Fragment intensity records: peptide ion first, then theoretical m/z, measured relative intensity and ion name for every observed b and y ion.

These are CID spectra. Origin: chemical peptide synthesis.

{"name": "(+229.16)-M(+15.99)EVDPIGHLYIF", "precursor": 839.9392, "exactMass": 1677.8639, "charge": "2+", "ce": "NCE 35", "mz": [377.2056, 506.2482, 562.7840, 587.3188, 605.3166, 619.3260, 692.3766, 700.8577, 720.3436, 749.3981, 757.3997, 817.3963, 930.4804, 959.5349, 987.5018, 1074.5619, 1124.5608, 1173.6302, 1237.6448], "y": [2.0, 1.0, 35.0, 7.0, 6.0, 33.0, 4.0, 100.0, 33.0, 7.0, 71.0, 10.0, 10.0, 18.0, 10.0, 1.0, 5.0, 1.0, 2.0], "ann": ["b1", "b2", "b8++", "y10++", "b3", "b9++", "y5", "b10++", "b4", "y6", "b11++", "b5", "b6", "y8", "b7", "y9", "b8", "y10", "b9"]}

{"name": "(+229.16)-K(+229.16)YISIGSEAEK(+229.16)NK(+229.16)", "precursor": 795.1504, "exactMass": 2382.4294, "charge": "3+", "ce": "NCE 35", "mz": [375.7494, 376.2757, 424.2919, 432.2914, 475.8074, 488.8132, 490.3187, 524.3318, 532.3494, 560.8602, 587.4281, 588.8531, 604.3762, 632.3691, 660.8798, 668.8975, 704.4160, 717.4219, 750.4915, 760.9379, 768.9373, 817.4799, 847.5765, 863.5755, 899.0115, 947.5663, 950.6075, 976.6191, 1004.5878, 1047.6562, 1063.6915, 1120.7130, 1176.6989, 1207.7451, 1263.7308, 1320.7523, 1336.7877, 1407.8248, 1433.8364, 1520.8684, 1536.8674], "y": [12.5, 45.8, 50.0, 16.7, 33.3, 20.8, 29.2, 100.0, 20.8, 25.0, 41.7, 16.7, 20.8, 16.7, 54.2, 37.5, 20.8, 20.8, 37.5, 33.3, 33.3, 25.0, 33.3, 37.5, 41.7, 58.3, 25.0, 20.8, 79.2, 29.2, 20.8, 16.7, 8.3, 8.3, 8.3, 25.0, 29.2, 8.3, 25.0, 12.5, 20.8], "ann": ["b2++", "y1", "y3++", "b3++", "b4++", "y4++", "y2", "y5++", "b5++", "b6++", "b1", "y6++", "b7++", "y7++", "y8++", "b8++", "b9++", "y9++", "b2", "y10++", "b10++", "y11++", "y3", "b3", "y12++", "b11++", "b4", "y4", "b12++", "y5", "b5", "b6", "y6", "b7", "y7", "y8", "b8", "b9", "y9", "y10", "b10"]}

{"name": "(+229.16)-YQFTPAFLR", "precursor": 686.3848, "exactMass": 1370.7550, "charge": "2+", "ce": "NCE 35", "mz": [253.6579, 288.2030, 393.2336, 435.2714, 490.2716, 506.3085, 521.2921, 603.3613, 668.3605, 704.4090, 769.4082, 851.4774, 866.4610, 937.4981, 979.5359, 1084.5665, 1197.6505], "y": [1.0, 4.0, 56.0, 5.0, 2.0, 4.0, 55.0, 47.0, 55.0, 30.0, 100.0, 66.0, 2.0, 72.0, 92.0, 62.0, 39.0], "ann": ["y4++", "y2", "b1", "y3", "y8++", "y4", "b2", "y5", "b3", "y6", "b4", "y7", "b5", "b6", "y8", "b7", "b8"]}

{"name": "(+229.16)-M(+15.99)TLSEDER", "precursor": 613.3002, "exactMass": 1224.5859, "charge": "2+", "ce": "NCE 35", "mz": [175.1190, 304.1616, 377.2056, 419.1885, 591.3373, 635.2631, 678.3694, 748.3472, 807.4120, 849.3948, 922.4389, 1051.4816], "y": [4.0, 100.0, 2.0, 4.0, 4.0, 1.0, 1.0, 3.0, 5.0, 4.0, 85.0, 6.0], "ann": ["y1", "y2", "b1", "y3", "b3", "y5", "b4", "y6", "b5", "y7", "b6", "b7"]}

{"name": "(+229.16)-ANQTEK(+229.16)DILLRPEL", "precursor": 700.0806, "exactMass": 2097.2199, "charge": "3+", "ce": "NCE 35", "mz": [301.2073, 358.1973, 415.2502, 484.7924, 514.2984, 543.3088, 565.8322, 623.3456, 627.3824, 644.3565, 663.4213, 679.8876, 727.9426, 736.4297, 740.4665, 773.3991, 778.4665, 792.9717, 842.4958, 853.5505, 871.0223, 899.5172, 968.5775, 1245.6840], "y": [7.0, 9.3, 4.7, 2.3, 9.3, 7.0, 9.3, 100.0, 11.6, 4.7, 32.6, 39.5, 7.0, 39.5, 16.3, 11.6, 11.6, 25.6, 7.0, 53.5, 7.0, 25.6, 7.0, 2.3], "ann": ["b1", "y3", "b2", "y8++", "y4", "b3", "b6++", "b7++", "y5", "b4", "y9++", "b8++", "y10++", "b9++", "y6", "b5", "y11++", "b10++", "y12++", "y7", "b11++", "y13++", "y8", "b7"]}

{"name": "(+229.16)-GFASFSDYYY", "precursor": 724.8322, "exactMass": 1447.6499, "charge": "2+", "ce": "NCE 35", "mz": [345.1445, 505.2972, 508.2078, 592.3292, 710.2668, 739.3976, 826.4297, 941.4566, 944.3672, 1104.5199, 1267.5833], "y": [25.8, 12.9, 3.2, 6.5, 6.5, 9.7, 3.2, 19.4, 3.2, 100.0, 12.9], "ann": ["y2", "b3", "y3", "b4", "y5", "b5", "b6", "b7", "y7", "b8", "b9"]}

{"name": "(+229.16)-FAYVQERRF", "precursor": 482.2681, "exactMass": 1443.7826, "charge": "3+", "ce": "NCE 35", "mz": [166.0863, 239.6479, 417.7327, 448.2757, 534.7829, 562.3085, 611.3391, 710.4075, 967.5087], "y": [36.4, 72.7, 18.2, 36.4, 18.2, 18.2, 100.0, 27.3, 36.4], "ann": ["y1", "y3++", "y6++", "b2", "y8++", "b7++", "b3", "b4", "b6"]}

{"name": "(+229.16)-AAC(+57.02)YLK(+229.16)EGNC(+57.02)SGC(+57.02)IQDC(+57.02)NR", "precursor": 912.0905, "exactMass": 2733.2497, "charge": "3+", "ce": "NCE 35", "mz": [301.2073, 372.2444, 449.1925, 532.2751, 564.2195, 583.3438, 635.2421, 647.8651, 676.3759, 692.2781, 695.3384, 720.7743, 733.3973, 785.2956, 805.3621, 808.4225, 813.4127, 856.9286, 885.4394, 963.9245, 965.3928, 1020.4666, 1022.4142, 1086.0260, 1101.9982, 1109.4463, 1143.5396, 1165.6804, 1182.0135, 1217.5321, 1223.5548, 1269.4769, 1280.5763, 1294.7230, 1351.7444, 1440.5413, 1569.5839], "y": [10.6, 9.1, 54.5, 6.1, 7.6, 31.8, 4.5, 43.9, 10.6, 10.6, 13.6, 3.0, 27.3, 4.5, 18.2, 19.7, 24.2, 10.6, 31.8, 3.0, 30.3, 1.5, 30.3, 16.7, 1.5, 13.6, 100.0, 7.6, 3.0, 3.0, 6.1, 3.0, 34.8, 3.0, 3.0, 12.1, 3.0], "ann": ["b1", "b2", "y3", "b3", "y4", "b6++", "y10++", "b7++", "b8++", "y5", "b4", "y12++", "b9++", "y13++", "y6", "b5", "b10++", "b11++", "b12++", "y14++", "y7", "y15++", "y8", "b15++", "y16++", "y9", "b16++", "b6", "y17++", "y18++", "b17++", "y10", "b18++", "b7", "b8", "y12", "y13"]}

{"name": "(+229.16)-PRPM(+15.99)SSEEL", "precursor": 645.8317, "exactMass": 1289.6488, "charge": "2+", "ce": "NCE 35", "mz": [261.1445, 364.2097, 390.1871, 407.7258, 451.2418, 477.2191, 483.3241, 515.7631, 564.2512, 580.3768, 711.2866, 727.4122, 808.3393, 814.4443, 901.4763, 1030.5189, 1159.5615], "y": [1.0, 2.0, 1.0, 3.0, 5.0, 1.0, 18.0, 26.0, 4.0, 100.0, 2.0, 2.0, 3.0, 1.0, 2.0, 6.0, 2.0], "ann": ["y2", "b4++", "y3", "b5++", "b6++", "y4", "b2", "b7++", "y5", "b3", "y6", "b4", "y7", "b5", "b6", "b7", "b8"]}